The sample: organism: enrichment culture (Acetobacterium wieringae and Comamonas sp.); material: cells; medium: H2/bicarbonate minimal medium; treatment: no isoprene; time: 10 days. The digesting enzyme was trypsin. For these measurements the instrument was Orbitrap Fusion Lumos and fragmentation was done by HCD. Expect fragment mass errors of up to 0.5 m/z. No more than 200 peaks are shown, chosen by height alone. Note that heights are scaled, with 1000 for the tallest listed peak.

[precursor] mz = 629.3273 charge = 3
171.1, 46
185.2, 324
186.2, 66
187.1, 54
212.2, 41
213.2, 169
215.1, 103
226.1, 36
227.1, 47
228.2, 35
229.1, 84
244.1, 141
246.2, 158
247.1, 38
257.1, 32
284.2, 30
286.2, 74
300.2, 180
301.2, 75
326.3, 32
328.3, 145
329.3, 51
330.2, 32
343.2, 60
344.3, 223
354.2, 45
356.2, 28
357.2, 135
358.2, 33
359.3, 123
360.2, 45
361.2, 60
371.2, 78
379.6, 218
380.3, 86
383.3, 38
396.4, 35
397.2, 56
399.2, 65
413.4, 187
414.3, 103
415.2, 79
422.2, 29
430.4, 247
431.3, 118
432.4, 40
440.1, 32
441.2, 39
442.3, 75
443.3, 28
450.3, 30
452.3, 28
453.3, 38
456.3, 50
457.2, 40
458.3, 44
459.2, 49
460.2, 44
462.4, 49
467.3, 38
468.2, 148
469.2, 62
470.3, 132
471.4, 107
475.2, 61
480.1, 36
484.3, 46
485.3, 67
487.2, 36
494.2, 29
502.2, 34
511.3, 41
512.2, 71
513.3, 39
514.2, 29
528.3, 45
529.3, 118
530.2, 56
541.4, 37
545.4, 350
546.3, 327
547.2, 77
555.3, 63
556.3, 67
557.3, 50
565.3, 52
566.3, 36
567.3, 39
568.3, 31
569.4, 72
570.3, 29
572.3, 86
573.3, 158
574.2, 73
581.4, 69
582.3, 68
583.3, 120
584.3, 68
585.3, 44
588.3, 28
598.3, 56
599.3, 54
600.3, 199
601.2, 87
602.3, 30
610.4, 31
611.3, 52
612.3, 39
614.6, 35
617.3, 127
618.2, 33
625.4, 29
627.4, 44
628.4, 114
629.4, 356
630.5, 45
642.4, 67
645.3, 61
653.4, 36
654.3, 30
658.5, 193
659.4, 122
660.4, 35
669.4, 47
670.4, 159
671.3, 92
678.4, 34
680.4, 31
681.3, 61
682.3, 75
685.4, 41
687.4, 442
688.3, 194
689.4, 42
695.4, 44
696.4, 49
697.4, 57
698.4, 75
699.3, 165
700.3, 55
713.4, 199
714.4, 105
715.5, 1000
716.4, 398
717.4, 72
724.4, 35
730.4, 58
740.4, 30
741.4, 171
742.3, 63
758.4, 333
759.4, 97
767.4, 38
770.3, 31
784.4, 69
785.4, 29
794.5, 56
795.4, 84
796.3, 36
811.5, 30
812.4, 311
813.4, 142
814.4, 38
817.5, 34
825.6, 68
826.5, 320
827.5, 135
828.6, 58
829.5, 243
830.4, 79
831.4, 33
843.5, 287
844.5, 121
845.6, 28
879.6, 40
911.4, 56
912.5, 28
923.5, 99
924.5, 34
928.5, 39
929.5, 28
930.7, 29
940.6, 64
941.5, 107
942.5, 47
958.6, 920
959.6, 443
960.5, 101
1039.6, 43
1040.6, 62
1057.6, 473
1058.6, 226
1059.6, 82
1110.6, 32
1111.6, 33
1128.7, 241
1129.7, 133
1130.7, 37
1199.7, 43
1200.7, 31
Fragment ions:
- a2+, 185.2
- b2+, 213.2
- y2+, 246.2
- a3+, 300.2
- b3+, 328.3
- y3+, 359.3
- y4+, 430.4
- b4+, 459.2
- y10++, 529.3
- y5+, 545.4
- b5+, 573.3
- b5+ isotope, 574.2
- y12++, 600.3
- y6+, 658.5
- b6-NH3+, 670.4
- b6-NH3+ isotope, 671.3
- b6+, 687.4
- b6+ isotope, 688.3
- y7+, 715.5
- y7+ isotope, 716.4
- b7+, 758.4
- b7+ isotope, 759.4
- y8-NH3+, 826.5
- y8-NH3+ isotope, 827.5
- b8+, 829.5
- b8+ isotope, 830.4
- y8+, 843.5
- y8+ isotope, 844.5
- b9+, 928.5
- b9+ isotope, 929.5
- y9-NH3+, 941.5
- y9-NH3+ isotope, 942.5
- y9+, 958.6
- y9+ isotope, 959.6
- y10+, 1057.6
- y10+ isotope, 1058.6
- y11+, 1128.7
- y11+ isotope, 1129.7
Best hit: IVDMNNAAVDQGIDALVK
Probability: 99%
PTMs: none | Calculated mass: 1884.9615 Da | Mass error: -0.8 ppm | Matched intensity: 46% | Bonds covered: 15 of 17 | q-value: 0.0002